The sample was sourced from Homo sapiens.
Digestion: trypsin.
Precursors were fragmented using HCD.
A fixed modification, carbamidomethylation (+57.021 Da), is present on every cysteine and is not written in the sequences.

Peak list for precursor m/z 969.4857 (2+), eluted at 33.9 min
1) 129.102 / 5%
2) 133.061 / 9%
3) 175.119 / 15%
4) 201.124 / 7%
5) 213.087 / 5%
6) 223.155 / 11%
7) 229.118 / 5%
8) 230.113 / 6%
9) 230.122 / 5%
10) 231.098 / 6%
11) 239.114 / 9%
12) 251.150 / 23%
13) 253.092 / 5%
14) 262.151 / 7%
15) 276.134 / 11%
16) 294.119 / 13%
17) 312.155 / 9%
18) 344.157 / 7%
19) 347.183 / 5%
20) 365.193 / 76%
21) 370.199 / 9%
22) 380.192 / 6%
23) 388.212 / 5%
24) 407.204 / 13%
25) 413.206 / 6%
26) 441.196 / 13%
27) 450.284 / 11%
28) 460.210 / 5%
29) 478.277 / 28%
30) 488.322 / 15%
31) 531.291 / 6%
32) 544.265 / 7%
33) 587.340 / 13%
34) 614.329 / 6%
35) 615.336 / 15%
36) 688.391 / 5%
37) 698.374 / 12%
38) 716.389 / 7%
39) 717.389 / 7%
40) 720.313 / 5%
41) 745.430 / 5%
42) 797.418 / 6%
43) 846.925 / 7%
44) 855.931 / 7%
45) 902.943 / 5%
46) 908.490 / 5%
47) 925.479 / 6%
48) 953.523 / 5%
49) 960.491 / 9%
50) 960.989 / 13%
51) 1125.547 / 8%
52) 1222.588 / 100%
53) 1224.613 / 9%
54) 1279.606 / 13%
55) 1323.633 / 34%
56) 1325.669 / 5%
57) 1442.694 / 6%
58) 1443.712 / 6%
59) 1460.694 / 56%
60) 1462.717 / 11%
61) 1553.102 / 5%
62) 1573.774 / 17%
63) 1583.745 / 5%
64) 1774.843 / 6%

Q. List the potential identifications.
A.
1. VQHLHTPGCYQELLSR (confident)

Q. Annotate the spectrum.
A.
mz,ion
175.119,y(1) +R
262.151,y(2) +S
488.322,y(4) +LL
745.430,y(6) +QE
908.490,y(7) +Y
1125.547,y(9) +GC
1222.588,y(10) +P
1323.633,y(11) +T
1460.694,y(12) +H
1573.774,y(13) +L
855.931,y(14)++ +H
365.193,b(3) +VQH
478.277,b(4) +L
615.336,b(5) +H
716.389,b(6) +T
1442.694,y(12)-H2O
846.925,y(14)-H2O++
347.183,b(3)-H2O
698.374,b(6)-H2O
450.284,a(4)
587.340,a(5)
688.391,a(6)
960.491,precursor-H2O++
960.989,precursor-NH3++
201.124,internal LS
223.155,internal HL-CO
239.114,internal HT
251.150,internal HL
388.212,internal HLH

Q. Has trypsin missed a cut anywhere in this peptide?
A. None were missed.

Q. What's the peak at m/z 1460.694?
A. The peak at m/z 1460.694 is the ion y(12), which here means the last 12 residues (HTPGCYQELLSR), charge 1+.

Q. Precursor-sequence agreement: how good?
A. Taking 969.4862 as the calculated m/z, the error equals -0.5 ppm.

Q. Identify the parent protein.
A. TBC1 domain family member 2A (TBC1D2, Q9BYX2), residues 643 to 658.